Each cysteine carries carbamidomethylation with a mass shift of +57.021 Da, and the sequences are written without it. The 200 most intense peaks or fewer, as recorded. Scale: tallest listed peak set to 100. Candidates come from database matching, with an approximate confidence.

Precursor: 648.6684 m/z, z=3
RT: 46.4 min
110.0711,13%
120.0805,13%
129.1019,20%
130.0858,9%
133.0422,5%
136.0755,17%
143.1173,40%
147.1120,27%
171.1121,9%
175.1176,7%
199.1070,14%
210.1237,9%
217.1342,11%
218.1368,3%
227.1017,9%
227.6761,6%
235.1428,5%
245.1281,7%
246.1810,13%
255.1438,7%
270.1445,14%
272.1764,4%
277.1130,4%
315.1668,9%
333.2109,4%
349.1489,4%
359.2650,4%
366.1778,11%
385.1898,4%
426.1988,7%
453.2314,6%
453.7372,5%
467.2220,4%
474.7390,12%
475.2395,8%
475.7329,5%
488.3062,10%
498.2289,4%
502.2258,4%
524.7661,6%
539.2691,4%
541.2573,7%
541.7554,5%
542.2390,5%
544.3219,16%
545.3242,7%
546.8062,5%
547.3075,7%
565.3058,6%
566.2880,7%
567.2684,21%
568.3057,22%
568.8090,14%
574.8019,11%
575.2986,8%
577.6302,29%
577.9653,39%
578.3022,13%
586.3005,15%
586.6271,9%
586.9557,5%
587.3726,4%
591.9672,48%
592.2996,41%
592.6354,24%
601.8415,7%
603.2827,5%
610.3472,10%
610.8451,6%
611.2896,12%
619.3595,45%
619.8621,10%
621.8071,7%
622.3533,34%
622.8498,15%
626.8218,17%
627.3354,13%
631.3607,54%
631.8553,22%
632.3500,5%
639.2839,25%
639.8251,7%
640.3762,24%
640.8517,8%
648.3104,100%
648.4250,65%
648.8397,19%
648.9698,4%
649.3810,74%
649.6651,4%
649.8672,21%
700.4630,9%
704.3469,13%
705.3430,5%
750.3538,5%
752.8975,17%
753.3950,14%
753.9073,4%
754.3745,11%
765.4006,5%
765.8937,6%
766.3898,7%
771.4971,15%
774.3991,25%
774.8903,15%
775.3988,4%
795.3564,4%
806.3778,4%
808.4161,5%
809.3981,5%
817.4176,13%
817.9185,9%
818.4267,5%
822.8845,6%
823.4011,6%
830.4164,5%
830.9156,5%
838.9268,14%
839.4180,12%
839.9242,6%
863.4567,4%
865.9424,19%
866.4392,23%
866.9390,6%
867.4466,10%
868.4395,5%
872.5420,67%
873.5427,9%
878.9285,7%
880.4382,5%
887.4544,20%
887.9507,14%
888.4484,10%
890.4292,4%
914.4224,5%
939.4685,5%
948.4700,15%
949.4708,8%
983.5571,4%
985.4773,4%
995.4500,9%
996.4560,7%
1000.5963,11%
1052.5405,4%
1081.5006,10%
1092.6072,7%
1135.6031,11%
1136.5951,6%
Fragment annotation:
- y1 +K, 147.1120
- y2 +V, 246.1810
- y3 +S, 333.2109
- y7, 754.3745
- y10 +PK[+43.0058]I, 1135.6031
- y10²⁺, 568.3057
- y14²⁺, 774.3991
- y15²⁺ +E, 838.9268
- y16²⁺ +P, 887.4544
- y16³⁺, 591.9672
- b2 +GL, 171.1121
- b8, 809.3981
- b10²⁺ +PK[+43.0058], 539.2691
- y1-H2O, 129.1019
- y1-NH3, 130.0858
- y14-H2O²⁺, 765.4006
- y14-NH3²⁺, 765.8937
- y15-NH3²⁺, 830.4164
- y16-NH3²⁺, 878.9285
- b17-H2O²⁺, 890.4292
- a2, 143.1173
- int PEGFA, 502.2258
- int PEGFAH, 639.2839
- H immonium, 110.0711
- F immonium, 120.0805
- Y immonium, 136.0755
- y10²⁺ 13C, 568.8090
- y16³⁺ 13C, 592.2996
- y16³⁺ 13C2, 592.6354
- y14-NH3²⁺ 13C, 766.3898
- y15-NH3²⁺ 13C, 830.9156
- y16²⁺ 13C, 887.9507
- y16²⁺ 13C2, 888.4484
Assignment: GLPEGFAHPK[+43.0058]IGSNYSVK
Match probability: 0.40

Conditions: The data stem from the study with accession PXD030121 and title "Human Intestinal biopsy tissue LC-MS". The material is from Homo sapiens. Biopsy ground in liquid nitrogen, TCA/acetone precipitation, urea solubilisation, reduction/alkylation, trypsin digestion; EASY-nLC 1200 nanoflow LC, Orbitrap Exploris 480, label-free. The sample: material: colon biopsy tissue; clinical group: severe ulcerative colitis; treatment: none (no infliximab history). The protease used was trypsin. The mass spectrometer used was Orbitrap Exploris 480, with HCD as the fragmentation method.